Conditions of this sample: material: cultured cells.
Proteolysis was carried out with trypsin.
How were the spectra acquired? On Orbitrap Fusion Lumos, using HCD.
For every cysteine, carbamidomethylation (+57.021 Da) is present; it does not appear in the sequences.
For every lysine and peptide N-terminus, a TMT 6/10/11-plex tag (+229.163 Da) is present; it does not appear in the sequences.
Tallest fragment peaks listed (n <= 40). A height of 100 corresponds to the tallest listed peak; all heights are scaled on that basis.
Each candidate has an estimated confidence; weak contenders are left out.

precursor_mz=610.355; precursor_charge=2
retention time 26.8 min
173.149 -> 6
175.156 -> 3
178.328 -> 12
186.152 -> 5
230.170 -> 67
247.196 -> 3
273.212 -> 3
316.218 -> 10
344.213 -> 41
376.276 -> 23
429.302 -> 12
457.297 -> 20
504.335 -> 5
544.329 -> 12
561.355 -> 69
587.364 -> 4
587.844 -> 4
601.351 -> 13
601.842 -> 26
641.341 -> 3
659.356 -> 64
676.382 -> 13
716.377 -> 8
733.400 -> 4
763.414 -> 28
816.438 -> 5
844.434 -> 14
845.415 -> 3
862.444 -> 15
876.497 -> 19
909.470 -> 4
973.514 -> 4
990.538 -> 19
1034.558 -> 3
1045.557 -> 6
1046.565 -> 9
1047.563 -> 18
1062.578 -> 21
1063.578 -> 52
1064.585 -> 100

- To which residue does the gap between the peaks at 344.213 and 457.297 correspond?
  It works out to 113.084, which fits leucine or isoleucine (L/I) (residue mass 113.084).

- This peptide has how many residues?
  Its length is 7 residues.

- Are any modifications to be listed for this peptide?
  Modifications to report: none.

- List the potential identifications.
  NLSDGQK
Probability correct: 0.99
Next best: -

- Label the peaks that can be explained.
  m/z 561.355: y3
m/z 230.170: intact tag
m/z 659.356: b4
m/z 344.213: b1
m/z 763.414: y5
m/z 601.842: precursor-NH3++
m/z 376.276: y1
m/z 457.297: b2
m/z 876.497: y6
m/z 844.434: b6
m/z 601.351: precursor-H2O++
m/z 676.382: y4
m/z 544.329: b3
m/z 429.302: a2
m/z 316.218: a1
m/z 716.377: b5
m/z 816.438: a6
m/z 504.335: y2
m/z 641.341: b4-H2O

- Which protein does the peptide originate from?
  ATP-binding cassette sub-family F member 2 (ABCF2, Q9UG63), residues 516 to 522.

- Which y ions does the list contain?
  y1, y2, y3, y4, y5 and y6.

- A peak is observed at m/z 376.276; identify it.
  The ion y1 gives the peak at m/z 376.276; it corresponds to the last residue (K), charge 1+.